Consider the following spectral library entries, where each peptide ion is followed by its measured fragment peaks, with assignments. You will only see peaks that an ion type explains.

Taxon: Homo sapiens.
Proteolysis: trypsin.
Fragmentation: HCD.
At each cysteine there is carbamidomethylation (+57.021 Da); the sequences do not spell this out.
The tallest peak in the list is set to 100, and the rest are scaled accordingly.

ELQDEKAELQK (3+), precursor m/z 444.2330
101.071 54 imm(Q)
102.055 23 a1
129.102 100 y1-H2O
130.086 27 y1-NH3
147.112 48 y1
215.138 41 a2
225.123 42 b2-H2O
242.149 19 internal-LQ
244.092 9 internal-QD
257.160 10 y2-H2O
258.144 23 y2-NH3
275.171 14 y2
353.181 20 b3-H2O
358.718 17 y6++
388.254 21 y3
414.234 31 y7-H2O++
423.239 17 y7++
480.752 41 y8++
517.297 16 y4
535.776 25 y9-H2O++
536.269 86 y9-NH3++
544.782 11 y9++
588.334 36 y5
716.429 9 y6
797.367 6 b7-NH3
Estimated probability: 99%